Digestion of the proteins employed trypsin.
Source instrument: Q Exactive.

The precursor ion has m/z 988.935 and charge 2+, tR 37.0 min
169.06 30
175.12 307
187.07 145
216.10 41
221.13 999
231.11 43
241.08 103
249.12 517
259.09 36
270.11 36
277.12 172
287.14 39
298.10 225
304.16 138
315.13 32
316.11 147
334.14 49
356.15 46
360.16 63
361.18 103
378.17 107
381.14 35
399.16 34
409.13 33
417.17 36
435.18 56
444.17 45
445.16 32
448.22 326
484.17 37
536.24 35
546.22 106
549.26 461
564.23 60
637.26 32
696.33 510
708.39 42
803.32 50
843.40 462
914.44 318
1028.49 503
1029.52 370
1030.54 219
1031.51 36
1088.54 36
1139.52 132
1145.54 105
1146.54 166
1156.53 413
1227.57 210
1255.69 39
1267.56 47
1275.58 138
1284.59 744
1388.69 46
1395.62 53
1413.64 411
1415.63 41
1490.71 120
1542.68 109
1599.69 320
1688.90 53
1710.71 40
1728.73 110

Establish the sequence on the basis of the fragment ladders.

The precursor ion at m/z 988.935 carries charge 2+, so its neutral mass is 1975.855 Da.

Reading the y ions from the C-terminus, with water plus a proton (19.018) as the start:
y1 175.12: +156.10 = R
y2 304.16: +129.04 = E
y3 361.18: +57.02 = G
y4 448.22: +87.04 = S
y5 549.26: +101.04 = T
y6 696.33: +147.07 = F
y7 843.40: +147.07 = F
y8 914.44: +71.04 = A
y9 1028.49: +114.05 = N
y11 1227.57: +199.08 = a gap, perhaps A + Q
y12 1284.59: +57.02 = G
y13 1413.64: +129.05 = E
y14 1542.68: +129.04 = E
y15 1599.69: +57.01 = G
y16 1728.73: +129.04 = E
Going from the last y ion to the whole peptide (MH+): 248.13 = a gap, perhaps F + T

For the b series, read from the N-terminus and start from a proton (1.007):
b2 249.12: +248.11 = a gap, perhaps F + T
b3 378.17: +129.05 = E
b4 435.18: +57.01 = G
b5 564.23: +129.05 = E

Reading, N- to C-terminus: (248.11 Da)EGEEG(199.08 Da)NAFFTSGER (unresolved stretches are given as masses).

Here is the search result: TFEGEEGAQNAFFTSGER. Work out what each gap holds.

248.11 Da is TF, whose residues add up to 248.116.
199.08 Da is AQ, whose residues add up to 199.096.
Peptide mass: 1975.855 Da (calculated).

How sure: 99%
Assignments: 221.13 is a2, 1284.59 is y12, 249.12 is b2, 696.33 is y6, 1028.49 is y9, 843.40 is y7, 549.26 is y5, 1156.53 is y10, 1413.64 is y13, 448.22 is y4, 1599.69 is y15, 914.44 is y8, 175.12 is y1, 298.10 is internal EGE-H2O, 1227.57 is y11, 277.12 is internal FE, 316.11 is internal EGE, 187.07 is internal EG, 304.16 is y2, 1139.52 is y10-NH3, 1728.73 is y16, 1542.68 is y14, 378.17 is b3, 546.22 is b5-H2O, 241.08 is internal EE-H2O, 361.18 is y3, 360.16 is b3-H2O, 564.23 is b5, 435.18 is b4, 1395.62 is y13-H2O, 803.32 is b8-H2O, 334.14 is internal FEG, 1267.56 is y12-NH3, 231.11 is b2-H2O, 1710.71 is y16-H2O, 287.14 is y2-NH3, 259.09 is internal EE, 417.17 is b4-H2O, 536.24 is a5, 169.06 is internal EG-H2O